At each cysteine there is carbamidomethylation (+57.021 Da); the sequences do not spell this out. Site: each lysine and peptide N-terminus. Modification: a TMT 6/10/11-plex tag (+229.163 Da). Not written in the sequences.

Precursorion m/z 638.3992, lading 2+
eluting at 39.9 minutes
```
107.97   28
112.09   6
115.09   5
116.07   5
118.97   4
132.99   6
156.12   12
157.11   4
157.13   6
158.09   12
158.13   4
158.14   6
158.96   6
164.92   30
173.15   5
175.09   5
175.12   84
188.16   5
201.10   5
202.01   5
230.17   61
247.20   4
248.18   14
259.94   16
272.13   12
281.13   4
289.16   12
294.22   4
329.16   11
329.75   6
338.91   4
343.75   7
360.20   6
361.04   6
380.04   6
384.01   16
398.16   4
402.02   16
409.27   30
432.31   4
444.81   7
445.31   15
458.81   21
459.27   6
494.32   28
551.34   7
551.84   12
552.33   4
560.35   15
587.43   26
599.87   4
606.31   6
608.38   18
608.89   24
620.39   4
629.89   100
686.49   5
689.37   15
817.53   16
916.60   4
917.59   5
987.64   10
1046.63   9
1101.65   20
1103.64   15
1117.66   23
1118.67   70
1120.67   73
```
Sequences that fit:
1) KVMVANR (0.99)
Chemical formula: C50[13C]8H104N14[15N]2O13S
Share of listed intensity explained: 42%
Residues whose order the peaks leave open: none
Assignments: 112.09 [Imm-R-17]; 157.11 [y1-18]; 158.09 [y1-17]; 175.12 [y1]; 230.17 [intact tag]; 272.13 [y2-17]; 289.16 [y2]; 360.20 [y3]; 458.81 [b4^2+]; 459.27 [y4]; 494.32 [b5^2+]; 551.34 [b6^2+]; 587.43 [b1]; 629.89 [prec-17^2+]; 686.49 [b2]; 689.37 [y6]; 817.53 [b3]; 916.60 [b4]; 917.59 [b4 13C]; 987.64 [b5]

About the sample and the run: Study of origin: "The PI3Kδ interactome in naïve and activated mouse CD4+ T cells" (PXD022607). The sample was obtained from Mus musculus. Experimental condition: material: CD4+ T cell blasts; extract: streptavidin affinity purification; mixed: p110δ-AviTag vs control pull-down, unstimulated vs TCR-stimulated. Peptides were produced with trypsin as the protease. These are HCD spectra acquired on Q Exactive Plus.